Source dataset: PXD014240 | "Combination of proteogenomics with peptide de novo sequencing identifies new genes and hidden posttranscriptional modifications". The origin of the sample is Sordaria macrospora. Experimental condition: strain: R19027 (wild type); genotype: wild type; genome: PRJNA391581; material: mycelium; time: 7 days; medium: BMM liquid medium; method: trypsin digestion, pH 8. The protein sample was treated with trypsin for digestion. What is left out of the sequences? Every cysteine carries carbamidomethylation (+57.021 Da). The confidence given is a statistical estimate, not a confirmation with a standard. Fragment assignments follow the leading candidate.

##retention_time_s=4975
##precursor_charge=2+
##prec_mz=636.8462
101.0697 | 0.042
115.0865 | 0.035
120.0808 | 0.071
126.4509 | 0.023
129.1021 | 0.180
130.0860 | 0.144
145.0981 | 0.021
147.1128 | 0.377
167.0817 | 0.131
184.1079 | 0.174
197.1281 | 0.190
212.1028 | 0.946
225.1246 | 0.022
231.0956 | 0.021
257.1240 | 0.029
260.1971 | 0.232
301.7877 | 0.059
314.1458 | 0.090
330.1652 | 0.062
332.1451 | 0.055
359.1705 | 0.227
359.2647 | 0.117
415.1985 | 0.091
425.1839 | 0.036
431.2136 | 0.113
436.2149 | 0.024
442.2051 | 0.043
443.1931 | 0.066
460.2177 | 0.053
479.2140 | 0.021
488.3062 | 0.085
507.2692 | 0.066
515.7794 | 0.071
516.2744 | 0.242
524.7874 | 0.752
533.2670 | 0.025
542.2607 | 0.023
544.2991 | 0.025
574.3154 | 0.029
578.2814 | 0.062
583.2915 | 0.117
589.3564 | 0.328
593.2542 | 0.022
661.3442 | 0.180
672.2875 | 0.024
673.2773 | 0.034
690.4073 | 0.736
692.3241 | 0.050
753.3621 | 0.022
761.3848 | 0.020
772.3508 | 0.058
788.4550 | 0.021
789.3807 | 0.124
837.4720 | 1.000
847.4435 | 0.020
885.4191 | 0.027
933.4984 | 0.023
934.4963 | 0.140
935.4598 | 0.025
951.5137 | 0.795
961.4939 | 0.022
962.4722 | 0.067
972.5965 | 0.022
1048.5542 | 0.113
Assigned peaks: y1 +K 147.11; y2 +I 260.20; y3 +V 359.26; y4 +E 488.31; y5 +T 589.36; y6 +T 690.41; y7 +F 837.47; y8 +N 951.51; y9 2+ +P 524.79; b2 +(pyro)-QI 225.12; b4 +PN 436.21; b5 +F 583.29; y1-H2O 129.10; y1-NH3 130.09; y8-H2O 933.50; y8-NH3 934.50; y9-H2O 2+ 515.78; y9-NH3 2+ 516.27; a2 197.13; int(PN-CO) 184.11; int(PN) 212.10; int(TE) 231.10; int(TEV) 330.17; int(TTE) 332.15; int(PNF) 359.17; int(TTEV) 431.21; int(PNFT) 460.22; int(FTTE) 479.21; Imm-Q 101.07; Imm-F 120.08
Rank 1: (pyro)-QIPNFTTEVIK, very strong
PTMs: cyclisation to pyroglutamate on the N-terminus
Molecular formula: C59H93N13O18
Mass error: +1.3 ppm
Precursor neutral mass: 1271.678 Da
Stretches of unproven order: Q1-I2